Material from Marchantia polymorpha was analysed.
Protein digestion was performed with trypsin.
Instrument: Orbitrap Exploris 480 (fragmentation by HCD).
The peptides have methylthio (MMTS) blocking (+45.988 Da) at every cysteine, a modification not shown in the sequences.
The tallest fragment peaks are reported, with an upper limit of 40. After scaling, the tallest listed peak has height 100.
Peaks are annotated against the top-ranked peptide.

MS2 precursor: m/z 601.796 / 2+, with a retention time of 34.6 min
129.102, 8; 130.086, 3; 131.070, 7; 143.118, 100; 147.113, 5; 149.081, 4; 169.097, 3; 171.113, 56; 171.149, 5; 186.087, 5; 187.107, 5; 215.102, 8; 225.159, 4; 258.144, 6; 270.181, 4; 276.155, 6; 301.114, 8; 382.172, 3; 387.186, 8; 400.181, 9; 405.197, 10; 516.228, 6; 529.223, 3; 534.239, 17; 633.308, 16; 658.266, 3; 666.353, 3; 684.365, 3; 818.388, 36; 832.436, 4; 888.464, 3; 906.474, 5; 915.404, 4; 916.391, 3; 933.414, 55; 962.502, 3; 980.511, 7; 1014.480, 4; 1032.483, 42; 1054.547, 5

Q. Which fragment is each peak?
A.
* 143.118 = a2
* 171.113 = b2
* 933.414 = y8
* 1032.483 = y9
* 818.388 = y7
* 534.239 = y4
* 633.308 = y5
* 405.197 = y3
* 400.181 = int VDGQ
* 129.102 = y1-H2O
* 301.114 = int DGQ
* 215.102 = int VD
* 387.186 = y3-H2O
* 276.155 = y2
* 516.228 = y4-H2O
* 258.144 = y2-H2O
* 147.113 = y1
* 187.107 = int VD-CO
* 186.087 = int GQ
* 915.404 = y8-H2O
* 270.181 = b3
* 1014.480 = y9-H2O
* 916.391 = y8-NH3
* 130.086 = y1-NH3

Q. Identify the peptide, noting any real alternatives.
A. AVVDGQVEEEK (confidence 0.99)

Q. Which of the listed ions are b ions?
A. b2 and b3.

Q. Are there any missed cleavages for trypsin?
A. Zero missed sites.